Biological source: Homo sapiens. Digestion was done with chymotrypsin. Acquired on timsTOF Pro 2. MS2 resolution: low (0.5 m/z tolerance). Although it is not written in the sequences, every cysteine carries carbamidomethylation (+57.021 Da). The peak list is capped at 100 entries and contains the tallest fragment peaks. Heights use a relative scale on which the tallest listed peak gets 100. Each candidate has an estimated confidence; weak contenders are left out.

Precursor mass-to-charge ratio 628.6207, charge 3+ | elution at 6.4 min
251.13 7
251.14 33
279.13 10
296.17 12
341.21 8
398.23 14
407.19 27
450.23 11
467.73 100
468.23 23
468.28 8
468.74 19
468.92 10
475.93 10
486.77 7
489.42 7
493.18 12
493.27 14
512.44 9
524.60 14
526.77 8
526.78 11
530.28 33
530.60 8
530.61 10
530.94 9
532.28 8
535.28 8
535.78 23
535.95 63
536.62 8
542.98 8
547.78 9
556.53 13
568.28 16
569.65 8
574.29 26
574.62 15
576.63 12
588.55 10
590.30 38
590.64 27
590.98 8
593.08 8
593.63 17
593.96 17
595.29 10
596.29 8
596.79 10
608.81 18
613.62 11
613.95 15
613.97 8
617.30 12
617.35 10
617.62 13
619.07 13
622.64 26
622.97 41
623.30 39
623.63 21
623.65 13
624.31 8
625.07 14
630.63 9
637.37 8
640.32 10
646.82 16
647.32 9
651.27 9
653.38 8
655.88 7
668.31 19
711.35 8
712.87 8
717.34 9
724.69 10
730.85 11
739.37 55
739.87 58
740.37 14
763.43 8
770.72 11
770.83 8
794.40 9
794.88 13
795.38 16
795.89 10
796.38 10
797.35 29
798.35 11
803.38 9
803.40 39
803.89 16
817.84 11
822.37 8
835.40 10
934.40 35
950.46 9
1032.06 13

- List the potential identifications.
  DYQGKTEKHESQRDY
Est. probability: 99%
Also possible: none in contention

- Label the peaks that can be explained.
  y5 (668.31), y6 (797.35), y7 (934.40), y7(2+) (467.73), y10(2+) (646.82), y12(2+) (739.37), y13(2+) (803.40), y14(3+) (590.30), b2 (279.13), b3 (407.19), b7 (822.37), b8 (950.46), b8(2+) (475.93), b10(2+) (608.81), b5-H2O (574.29), b9-H2O(2+) (535.28), a2 (251.14), precursor-H2O(3+) (622.97), y6 isotope (798.35)

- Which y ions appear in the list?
  y5, y6, y7, y10, y12, y13 and y14.